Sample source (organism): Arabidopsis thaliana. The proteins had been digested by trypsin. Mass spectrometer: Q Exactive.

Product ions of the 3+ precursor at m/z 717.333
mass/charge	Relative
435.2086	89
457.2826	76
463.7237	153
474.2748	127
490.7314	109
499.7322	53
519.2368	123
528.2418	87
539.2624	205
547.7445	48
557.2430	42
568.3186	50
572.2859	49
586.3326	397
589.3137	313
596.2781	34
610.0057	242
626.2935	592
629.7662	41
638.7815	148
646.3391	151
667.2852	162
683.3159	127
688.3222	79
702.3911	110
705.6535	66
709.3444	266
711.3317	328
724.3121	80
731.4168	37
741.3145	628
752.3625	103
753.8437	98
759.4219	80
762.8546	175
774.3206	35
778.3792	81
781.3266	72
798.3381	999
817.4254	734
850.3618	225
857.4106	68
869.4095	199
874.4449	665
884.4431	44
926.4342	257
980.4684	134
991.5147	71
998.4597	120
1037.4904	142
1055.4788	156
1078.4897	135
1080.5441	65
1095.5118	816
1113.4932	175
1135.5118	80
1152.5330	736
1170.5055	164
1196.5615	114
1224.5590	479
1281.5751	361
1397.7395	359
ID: RIGFDLDYDEK[Carbamidomethyl]DSSYNR
Estimated confidence: 30%
Other contenders: RIGFDLDYDE[Carbamidomethyl]KDSSYNR (prob. 15%); RIGFDLDYDEKD[Carbamidomethyl]SSYNR (prob. 10%); RIGFDLD[Carbamidomethyl]YDEKDSSYNR (prob. 10%)
Observed mass: 2148.977 Da
Peak labels (best match):
* 463.72 = y7²⁺
* 474.27 = b4
* 519.24 = y8-H2O²⁺
* 528.24 = y8²⁺
* 539.26 = y4
* 572.29 = b5-NH3
* 589.31 = b5
* 626.29 = y5
* 667.29 = y10²⁺
* 702.39 = b6
* 711.33 = precursor-H2O³⁺
* 741.31 = y6
* 753.84 = b12-H2O²⁺
* 762.85 = b12²⁺
* 781.33 = y12²⁺
* 817.43 = b7
* 926.43 = y7
* 980.47 = b8
* 1055.48 = y8
* 1078.49 = b9-NH3
* 1095.51 = b9
* 1170.51 = y9
* 1196.56 = a10
* 1224.56 = b10